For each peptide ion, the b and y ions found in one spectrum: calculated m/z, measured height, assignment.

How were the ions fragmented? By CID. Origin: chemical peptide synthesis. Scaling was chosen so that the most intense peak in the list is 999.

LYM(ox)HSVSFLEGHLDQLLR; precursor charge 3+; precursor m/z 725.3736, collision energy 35
* 277.155 -> 30 b2;
* 288.203 -> 30 y2;
* 401.287 -> 30 y3;
* 424.190 -> 45 b3;
* 447.761 -> 164 y7 2+;
* 476.272 -> 194 y8 2+;
* 529.346 -> 268 y4;
* 540.793 -> 45 y9 2+;
* 561.249 -> 75 b4;
* 597.336 -> 75 y10 2+;
* 612.292 -> 239 b10 2+;
* 640.803 -> 45 b11 2+;
* 644.373 -> 358 y5;
* 648.281 -> 119 b5;
* 670.870 -> 119 y11 2+;
* 709.332 -> 179 b12 2+;
* 714.386 -> 164 y12 2+;
* 747.349 -> 30 b6;
* 757.457 -> 418 y6;
* 763.920 -> 134 y13 2+;
* 765.874 -> 75 b13 2+;
* 807.436 -> 581 y14 2+;
* 823.388 -> 134 b14 2+;
* 834.381 -> 60 b7;
* 875.965 -> 999 y15 2+;
* 887.417 -> 75 b15 2+;
* 894.516 -> 104 y7;
* 943.959 -> 119 b16 2+;
* 949.483 -> 432 y16 2+;
* 951.537 -> 179 y8;
* 981.450 -> 60 b8;
* 1000.501 -> 60 b17 2+;
* 1031.015 -> 30 y17 2+;
* 1080.580 -> 119 y9;
* 1094.534 -> 60 b9;
* 1193.664 -> 30 y10;
* 1223.577 -> 89 b10;
* 1280.598 -> 75 b11;
* 1427.764 -> 15 y12

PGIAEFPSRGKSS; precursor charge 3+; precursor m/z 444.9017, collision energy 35
* 155.081 -> 250 b2;
* 193.082 -> 60 y2;
* 268.166 -> 200 b3;
* 311.169 -> 60 y6 2+;
* 339.203 -> 90 b4;
* 359.696 -> 300 y7 2+;
* 378.198 -> 20 y4;
* 433.230 -> 949 y8 2+;
* 468.245 -> 280 b5;
* 478.253 -> 20 b9 2+;
* 497.751 -> 280 y9 2+;
* 506.764 -> 10 b10 2+;
* 533.270 -> 819 y10 2+;
* 534.299 -> 649 y5;
* 570.812 -> 330 b11 2+;
* 589.812 -> 919 y11 2+;
* 614.328 -> 100 b12 2+;
* 615.314 -> 90 b6;
* 618.323 -> 999 y12 2+;
* 621.331 -> 50 y6;
* 718.384 -> 410 y7;
* 865.453 -> 100 y8;
* 994.495 -> 30 y9;
* 1065.532 -> 20 y10

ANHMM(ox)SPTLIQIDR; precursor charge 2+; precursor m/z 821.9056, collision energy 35
* 290.146 -> 19 y2;
* 323.146 -> 96 b3;
* 403.230 -> 58 y3;
* 454.187 -> 77 b4;
* 531.289 -> 230 y4;
* 595.316 -> 19 y10 2+;
* 601.222 -> 135 b5;
* 620.794 -> 19 b11 2+;
* 644.373 -> 115 y5;
* 660.836 -> 192 y11 2+;
* 677.336 -> 38 b12 2+;
* 688.254 -> 230 b6;
* 729.366 -> 999 y12 2+;
* 734.850 -> 77 b13 2+;
* 757.457 -> 96 y6;
* 785.307 -> 135 b7;
* 786.387 -> 115 y13 2+;
* 858.504 -> 38 y7;
* 886.355 -> 19 b8;
* 955.557 -> 384 y8;
* 999.439 -> 115 b9;
* 1042.589 -> 327 y9;
* 1112.523 -> 154 b10;
* 1189.625 -> 288 y10;
* 1240.581 -> 58 b11;
* 1320.665 -> 250 y11;
* 1353.665 -> 77 b12;
* 1457.724 -> 19 y12;
* 1468.692 -> 115 b13

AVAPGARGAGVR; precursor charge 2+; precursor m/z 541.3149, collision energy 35
* 171.113 -> 204 b2;
* 175.119 -> 306 y1;
* 242.150 -> 102 b3;
* 331.209 -> 41 y3;
* 340.696 -> 41 b8 2+;
* 343.706 -> 20 y7 2+;
* 402.246 -> 41 y4;
* 404.725 -> 20 b10 2+;
* 420.744 -> 999 y9 2+;
* 456.262 -> 550 y10 2+;
* 459.267 -> 367 y5;
* 505.796 -> 122 y11 2+;
* 615.369 -> 20 y6;
* 623.362 -> 163 b7;
* 751.421 -> 41 b9;
* 808.442 -> 61 b10;
* 840.480 -> 143 y9;
* 907.511 -> 754 b11;
* 911.517 -> 41 y10

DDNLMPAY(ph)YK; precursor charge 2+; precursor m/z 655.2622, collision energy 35
* 310.176 -> 40 y2;
* 345.104 -> 90 b3;
* 458.188 -> 200 b4;
* 540.235 -> 40 y8 2+;
* 553.206 -> 20 y3;
* 589.229 -> 410 b5;
* 597.749 -> 20 y9 2+;
* 624.243 -> 30 y4;
* 721.296 -> 999 y5;
* 852.336 -> 390 y6;
* 965.420 -> 40 y7;
* 1000.348 -> 40 b8;
* 1163.411 -> 10 b9

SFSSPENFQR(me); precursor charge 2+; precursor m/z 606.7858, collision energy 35
* 189.135 -> 30 y1;
* 235.108 -> 200 b2;
* 317.193 -> 60 y2;
* 322.140 -> 80 b3;
* 402.704 -> 430 y6 2+;
* 409.172 -> 70 b4;
* 446.220 -> 150 y7 2+;
* 464.262 -> 70 y3;
* 489.736 -> 360 y8 2+;
* 506.225 -> 10 b5;
* 563.270 -> 30 y9 2+;
* 578.305 -> 70 y4;
* 635.267 -> 20 b6;
* 707.347 -> 50 y5;
* 749.310 -> 20 b7;
* 804.400 -> 999 y6;
* 891.432 -> 260 y7;
* 896.378 -> 20 b8;
* 978.464 -> 490 y8;
* 1024.437 -> 40 b9

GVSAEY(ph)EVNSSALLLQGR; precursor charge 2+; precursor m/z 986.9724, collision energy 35
* 315.166 -> 10 b4;
* 360.199 -> 390 y3;
* 444.209 -> 130 b5;
* 472.780 -> 30 y9 2+;
* 473.283 -> 999 y4;
* 529.801 -> 20 y10 2+;
* 579.336 -> 30 y11 2+;
* 586.367 -> 859 y5;
* 643.857 -> 30 y12 2+;
* 687.239 -> 80 b6;
* 699.451 -> 529 y6;
* 765.372 -> 60 y13 2+;
* 770.488 -> 360 y7;
* 816.281 -> 140 b7;
* 829.893 -> 300 y14 2+;
* 857.520 -> 430 y8;
* 865.411 -> 110 y15 2+;
* 908.927 -> 180 y16 2+;
* 915.350 -> 410 b8;
* 944.552 -> 589 y9;
* 958.462 -> 90 y17 2+;
* 1029.392 -> 250 b9;
* 1058.595 -> 539 y10;
* 1116.425 -> 160 b10;
* 1157.664 -> 180 y11;
* 1203.457 -> 110 b11;
* 1274.494 -> 330 b12;
* 1286.706 -> 190 y12;
* 1387.578 -> 440 b13;
* 1500.662 -> 529 b14;
* 1529.736 -> 120 y13;
* 1613.746 -> 400 b15;
* 1658.779 -> 70 y14;
* 1729.816 -> 70 y15;
* 1741.804 -> 210 b16;
* 1798.826 -> 80 b17